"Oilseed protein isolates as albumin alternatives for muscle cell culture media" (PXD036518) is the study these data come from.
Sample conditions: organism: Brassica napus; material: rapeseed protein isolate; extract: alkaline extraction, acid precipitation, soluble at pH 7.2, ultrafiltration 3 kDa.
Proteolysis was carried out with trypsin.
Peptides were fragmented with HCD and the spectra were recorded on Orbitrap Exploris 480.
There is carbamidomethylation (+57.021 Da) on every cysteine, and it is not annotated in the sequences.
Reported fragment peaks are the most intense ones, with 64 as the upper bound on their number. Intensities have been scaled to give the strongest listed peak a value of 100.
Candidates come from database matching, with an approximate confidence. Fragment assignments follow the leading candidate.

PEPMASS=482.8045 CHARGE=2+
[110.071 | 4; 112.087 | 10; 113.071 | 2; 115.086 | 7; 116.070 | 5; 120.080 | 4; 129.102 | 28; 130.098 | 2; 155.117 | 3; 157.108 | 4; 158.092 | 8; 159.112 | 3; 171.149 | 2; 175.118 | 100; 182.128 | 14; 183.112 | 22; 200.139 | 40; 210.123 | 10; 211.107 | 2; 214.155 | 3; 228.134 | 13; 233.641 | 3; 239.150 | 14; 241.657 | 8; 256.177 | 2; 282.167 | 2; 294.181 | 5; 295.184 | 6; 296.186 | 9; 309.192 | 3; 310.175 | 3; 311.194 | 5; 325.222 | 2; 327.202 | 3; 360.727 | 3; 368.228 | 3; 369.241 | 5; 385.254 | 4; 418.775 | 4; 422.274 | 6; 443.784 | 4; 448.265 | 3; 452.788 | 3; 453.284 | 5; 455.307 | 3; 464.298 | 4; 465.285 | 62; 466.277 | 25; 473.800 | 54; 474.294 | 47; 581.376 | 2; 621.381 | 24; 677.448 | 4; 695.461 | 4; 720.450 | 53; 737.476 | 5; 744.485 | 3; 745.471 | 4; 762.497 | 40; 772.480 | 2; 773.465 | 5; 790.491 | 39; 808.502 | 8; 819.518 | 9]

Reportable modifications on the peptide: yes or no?
No, nothing to report.

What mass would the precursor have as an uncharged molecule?
The value is 963.594 Da, the product of (m/z − 1.00728) and 2.

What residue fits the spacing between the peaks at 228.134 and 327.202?
The residue mass of valine (V) is 99.068, which matches the gap of 99.068.

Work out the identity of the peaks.
112.087 (immonium R-NH3); 157.108 (y1-H2O); 158.092 (y1-NH3); 175.118 (y1); 200.139 (a2); 210.123 (b2-H2O); 211.107 (b2-NH3); 228.134 (b2); 233.641 (b4-NH3^2+); 241.657 (y4^2+); 256.177 (VR internal); 282.167 (b5-NH3^2+); 309.192 (b3-H2O); 310.175 (b3-NH3); 311.194 (y5-NH3^2+); 327.202 (b3); 360.727 (y6-NH3^2+); 368.228 (y3-NH3); 369.241 (y6^2+); 385.254 (y3); 418.775 (y7^2+); 464.298 (y4-H2O); 466.277 (b4-NH3); 473.800 (precursor-H2O^2+); 474.294 (precursor-NH3^2+); 621.381 (y5-NH3); 720.450 (y6-NH3); 737.476 (y6); 762.497 (a7); 772.480 (b7-H2O); 773.465 (b7-NH3); 790.491 (b7); 819.518 (y7-NH3)

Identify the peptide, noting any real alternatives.
QVVRPPLR
Confidence: 0.99

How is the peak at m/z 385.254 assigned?
The ion observed at m/z 385.254 is y3. It represents the last 3 residues (PLR), charge 1+.

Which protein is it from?
Cruciferin CRU1 (CRU1, P33525, Brassica napus), residues 291 to 298; it is shared, with other genes numbering 6.

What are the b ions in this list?
b2, b3 and b7.

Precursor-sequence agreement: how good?
Since the calculated m/z is 482.8062, the error works out to -3.5 ppm.